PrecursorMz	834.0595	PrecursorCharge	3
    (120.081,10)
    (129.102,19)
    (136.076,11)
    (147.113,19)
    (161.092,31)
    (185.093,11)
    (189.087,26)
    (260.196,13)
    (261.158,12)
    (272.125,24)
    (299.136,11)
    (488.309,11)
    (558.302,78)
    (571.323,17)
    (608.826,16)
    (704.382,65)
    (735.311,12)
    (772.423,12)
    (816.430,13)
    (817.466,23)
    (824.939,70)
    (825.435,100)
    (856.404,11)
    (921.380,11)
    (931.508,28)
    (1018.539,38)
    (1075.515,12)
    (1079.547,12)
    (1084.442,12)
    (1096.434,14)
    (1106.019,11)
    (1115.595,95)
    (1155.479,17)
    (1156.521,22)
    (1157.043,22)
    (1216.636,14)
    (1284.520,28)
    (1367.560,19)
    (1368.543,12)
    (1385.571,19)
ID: TSTMEFSHYAETPSNISEEVIK
Assignment confidence: 99%
Modifications: none; Molecular formula: C108H166N26O40S; Matched intensity: 66%; Cleavages seen: 14 of 21; From protein: Elongation factor G (fusA, F0REZ0); Protein positions: 682-703; Species: Cellulophaga lytica; Observed mass: 2499.157 Da; Specificity: one end was not made by the enzyme
Assigned peaks:
120.081,imm. F
129.102,y1-H2O
136.076,imm. Y
147.113,y1
161.092,a2
185.093,int PS
189.087,b2
260.196,y2
272.125,b3-H2O
299.136,int PSN
488.309,y4
558.302,y10++
608.826,y11++
704.382,y6
817.466,y7
921.380,b8
931.508,y8
1018.539,y9
1084.442,b9
1106.019,y19++
1115.595,y10
1155.479,b10
1216.636,y11
1284.520,b11
1367.560,b12-H2O
1385.571,b12

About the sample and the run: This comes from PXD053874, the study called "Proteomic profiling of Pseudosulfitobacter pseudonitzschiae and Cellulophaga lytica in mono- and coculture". The study covers Cellulophaga lytica and Pseudosulfitobacter pseudonitzschiae. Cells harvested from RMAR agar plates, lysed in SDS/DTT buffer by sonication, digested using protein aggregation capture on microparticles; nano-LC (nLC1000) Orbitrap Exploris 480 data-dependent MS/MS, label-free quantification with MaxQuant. Sample details: material: cells from agar colonies; medium: RMAR agar (1.2% agar). Digested with trypsin. Spectra were acquired by HCD fragmentation; the instrument was Orbitrap Exploris 480.